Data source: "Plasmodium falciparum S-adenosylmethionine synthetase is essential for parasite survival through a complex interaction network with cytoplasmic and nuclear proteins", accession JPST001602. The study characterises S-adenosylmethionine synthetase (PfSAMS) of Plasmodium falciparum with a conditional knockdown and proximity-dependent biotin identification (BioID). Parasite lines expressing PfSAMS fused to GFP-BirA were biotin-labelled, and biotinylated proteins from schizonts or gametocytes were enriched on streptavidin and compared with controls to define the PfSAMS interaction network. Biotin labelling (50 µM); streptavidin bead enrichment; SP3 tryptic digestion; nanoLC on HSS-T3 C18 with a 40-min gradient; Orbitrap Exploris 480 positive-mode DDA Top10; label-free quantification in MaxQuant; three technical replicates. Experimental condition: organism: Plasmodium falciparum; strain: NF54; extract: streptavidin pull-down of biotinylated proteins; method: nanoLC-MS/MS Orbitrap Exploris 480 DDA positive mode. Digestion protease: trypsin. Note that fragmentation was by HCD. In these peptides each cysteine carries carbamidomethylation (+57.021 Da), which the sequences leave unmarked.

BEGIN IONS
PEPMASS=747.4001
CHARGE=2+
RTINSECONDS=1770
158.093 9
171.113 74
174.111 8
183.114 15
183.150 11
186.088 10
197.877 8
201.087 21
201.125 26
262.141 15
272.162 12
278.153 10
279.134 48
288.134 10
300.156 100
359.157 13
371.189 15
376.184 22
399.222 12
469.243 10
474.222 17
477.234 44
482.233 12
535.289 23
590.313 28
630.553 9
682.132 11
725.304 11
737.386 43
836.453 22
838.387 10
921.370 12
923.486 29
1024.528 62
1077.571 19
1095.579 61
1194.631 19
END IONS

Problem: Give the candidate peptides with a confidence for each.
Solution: VAEVATSVFITNDK
Chance of being right: 0.99
Other candidates: -

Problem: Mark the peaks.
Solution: 171.113 (b2); 201.087 (internal AE); 262.141 (y2); 272.162 (a3); 300.156 (b3); 359.157 (y3-NH3); 376.184 (y3); 399.222 (b4); 477.234 (y4); 590.313 (y5); 737.386 (y6); 836.453 (y7); 923.486 (y8); 1024.528 (y9); 1077.571 (y10-H2O); 1095.579 (y10); 1194.631 (y11)

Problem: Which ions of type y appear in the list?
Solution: y2, y3, y4, y5, y6, y7, y8, y9, y10 and y11.

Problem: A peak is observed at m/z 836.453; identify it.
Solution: mz=836.453; ion=y7; description=the last 7 residues (VFITNDK), charge 1+

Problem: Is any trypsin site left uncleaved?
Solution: Zero missed sites.